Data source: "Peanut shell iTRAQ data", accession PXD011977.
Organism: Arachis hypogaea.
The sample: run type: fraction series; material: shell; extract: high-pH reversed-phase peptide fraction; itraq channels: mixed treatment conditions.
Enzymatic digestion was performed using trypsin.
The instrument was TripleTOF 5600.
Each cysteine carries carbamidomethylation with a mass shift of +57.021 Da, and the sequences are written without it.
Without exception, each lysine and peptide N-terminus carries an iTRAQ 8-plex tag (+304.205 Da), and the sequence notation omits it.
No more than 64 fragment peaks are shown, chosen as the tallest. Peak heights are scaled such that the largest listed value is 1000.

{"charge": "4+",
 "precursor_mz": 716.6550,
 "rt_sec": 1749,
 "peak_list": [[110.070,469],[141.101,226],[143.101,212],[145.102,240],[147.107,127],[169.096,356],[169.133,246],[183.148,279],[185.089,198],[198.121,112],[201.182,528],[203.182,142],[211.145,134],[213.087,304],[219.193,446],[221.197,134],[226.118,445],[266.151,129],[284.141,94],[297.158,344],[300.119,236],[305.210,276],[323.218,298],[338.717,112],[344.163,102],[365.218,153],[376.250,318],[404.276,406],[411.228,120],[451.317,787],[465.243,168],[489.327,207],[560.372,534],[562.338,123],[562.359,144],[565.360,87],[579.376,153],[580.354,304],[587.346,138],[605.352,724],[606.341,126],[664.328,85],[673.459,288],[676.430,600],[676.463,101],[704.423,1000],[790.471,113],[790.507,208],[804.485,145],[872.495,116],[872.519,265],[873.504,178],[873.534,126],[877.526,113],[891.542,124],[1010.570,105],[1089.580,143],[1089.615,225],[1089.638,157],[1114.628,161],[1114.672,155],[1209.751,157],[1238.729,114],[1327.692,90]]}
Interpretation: VSNVPALEPQAPAPVPDSPLEK
Confidence: 0.90
Calculated monoisotopic mass: 2862.5952 Da
Precursor mass error: -1.5 ppm
Matched intensity: 40%
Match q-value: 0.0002
Precursor neutral mass: 2862.591 Da
Residues whose order the peaks leave open: S2-N3, P5-A6, L7-E8, P9-V15, P16-D17, P19-L20
Explained peaks: 451.317 [y1], 580.354 [y2], 790.507 [y4], 877.526 [y5], 1089.615 [y7], 404.276 [b1], 605.352 [b3], 704.423 [b4], 872.519 [b6], 1114.628 [b8], 562.359 [y2-18], 676.430 [y3-17], 338.717 [y3-17^2+], 587.346 [b3-18], 266.151 [internal-PAP], 300.119 [internal-PDS], 365.218 [internal-PAPV], 465.243 [internal-PQAPA], 305.210 [intact tag]